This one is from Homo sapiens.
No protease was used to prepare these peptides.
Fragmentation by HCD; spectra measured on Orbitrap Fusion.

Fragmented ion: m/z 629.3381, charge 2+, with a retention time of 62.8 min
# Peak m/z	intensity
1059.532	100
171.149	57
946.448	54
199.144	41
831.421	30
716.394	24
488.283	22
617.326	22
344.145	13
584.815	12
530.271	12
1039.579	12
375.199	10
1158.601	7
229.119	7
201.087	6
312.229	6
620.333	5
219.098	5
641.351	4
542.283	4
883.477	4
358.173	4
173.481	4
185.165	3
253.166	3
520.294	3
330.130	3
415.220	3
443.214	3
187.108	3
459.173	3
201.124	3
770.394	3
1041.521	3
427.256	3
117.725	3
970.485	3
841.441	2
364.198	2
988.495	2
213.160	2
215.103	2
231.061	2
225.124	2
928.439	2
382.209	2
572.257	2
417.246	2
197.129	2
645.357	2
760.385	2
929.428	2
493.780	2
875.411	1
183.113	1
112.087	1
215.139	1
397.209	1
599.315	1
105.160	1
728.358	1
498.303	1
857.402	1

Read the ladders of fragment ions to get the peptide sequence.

The precursor sits at m/z 629.3381 with charge 2+, so the neutral mass is 1256.662 Da.

The y series goes from the C-terminus, and its starting value is water plus a proton (19.018):
y2 219.098: +200.080 = tentatively A + E, or C + P, order unknown
y3 375.199: +156.101 = R
y4 488.283: +113.084 = L/I
y5 617.326: +129.043 = E
y6 716.394: +99.068 = V
y7 831.421: +115.027 = D
y8 946.448: +115.027 = D
y9 1059.532: +113.084 = L/I
y10 1158.601: +99.069 = V
MH+ - last y ion: 99.07 = V

b ladder from the N-terminus, baseline proton = 1.007:
b2 199.144: +198.137 = possibly V + V
b3 312.229: +113.085 = L/I
b4 427.256: +115.027 = D
b5 542.283: +115.027 = D
b6 641.351: +99.068 = V
b7 770.394: +129.043 = E
b8 883.477: +113.083 = L/I
b9 1039.579: +156.102 = R
Subtract the last b ion from the whole peptide (MH+, less water): 200.08 = tentatively A + E, or C + P, order unknown

The steps fix VVLDDVELR<gap 200.080>, where a mass stands for residues that they leave open. Leu and Ile weigh the same, so both are written L.

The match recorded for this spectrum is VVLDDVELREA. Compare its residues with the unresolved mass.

Gap 200.080 -> EA (200.080)
Calculated mass 1256.661 Da; observed 1256.662 Da.

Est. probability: 99%
Assigned peaks: 112.087 immonium R-17, 171.149 a2, 185.165 int. VL-28, 187.108 int. DV-28, 199.144 b2, 201.087 y2-18, 201.124 int. LD-28, 213.160 int. VL, 215.103 int. DV, 219.098 y2, 229.119 int. LD, 231.061 int. DD, 312.229 b3, 330.130 int. DDV, 344.145 int. LDD, 358.173 y3-17, 375.199 y3, 427.256 b4, 443.214 int. VLDD, 459.173 int. DDVE, 488.283 y4, 498.303 int. VELR, 520.294 b9(2+), 530.271 y9(2+), 542.283 b5, 584.815 b10(2+), 599.315 y5-18, 617.326 y5, 620.333 p-18(2+), 641.351 b6, 716.394 y6, 770.394 b7, 831.421 y7, 883.477 b8, 928.439 y8-18, 929.428 y8-17, 946.448 y8, 1039.579 b9, 1041.521 y9-18, 1059.532 y9, 1158.601 y10